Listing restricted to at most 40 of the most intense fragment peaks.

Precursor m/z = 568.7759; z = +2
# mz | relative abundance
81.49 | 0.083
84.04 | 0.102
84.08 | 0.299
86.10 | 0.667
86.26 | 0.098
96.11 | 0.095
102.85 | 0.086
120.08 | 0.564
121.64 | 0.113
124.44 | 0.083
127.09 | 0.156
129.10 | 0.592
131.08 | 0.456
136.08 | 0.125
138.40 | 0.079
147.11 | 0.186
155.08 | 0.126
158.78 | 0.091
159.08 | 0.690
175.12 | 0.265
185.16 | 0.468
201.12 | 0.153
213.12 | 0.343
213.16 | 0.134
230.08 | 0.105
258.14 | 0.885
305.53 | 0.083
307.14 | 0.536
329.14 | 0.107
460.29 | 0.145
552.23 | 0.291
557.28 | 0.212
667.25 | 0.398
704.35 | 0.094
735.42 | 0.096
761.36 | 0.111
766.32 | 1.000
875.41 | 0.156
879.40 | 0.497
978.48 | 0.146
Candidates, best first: {"SAVIVDNMC(+57.02)K": "almost certain, 99%"}
Molecular formula: C46H81N13O16S2; Calculated monoisotopic mass: 1135.5366 Da; Intensity explained: 68%; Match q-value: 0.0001; Protein match: ABC transporter domain-containing protein (ASPBRDRAFT_29354, A0A1L9UKX1); Organism: Aspergillus brasiliensis; Observed mass: 1135.537 Da
Annotated peaks:
- y(6), 766.32
- b(3), 258.14
- b(2), 159.08
- immonium L/I, 86.10
- y(1)-H2O, 129.10
- y(2), 307.14
- y(7), 879.40
- internal VI-CO, 185.16
- a(2), 131.08
- y(5), 667.25
- immonium K-NH3, 84.08
- y(4), 552.23
- y(1), 147.11
- y(8), 978.48
- internal VI, 213.16
- internal VDN, 329.14
- internal DN, 230.08

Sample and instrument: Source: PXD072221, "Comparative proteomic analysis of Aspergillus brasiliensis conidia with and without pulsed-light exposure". Organism(s): Aspergillus brasiliensis CBS 101740. Sample details: strain: CBS 101740; material: conidia; treatment: untreated control; dose: 0 J/cm2. Digestion was done with trypsin. The data come from Q Exactive HF.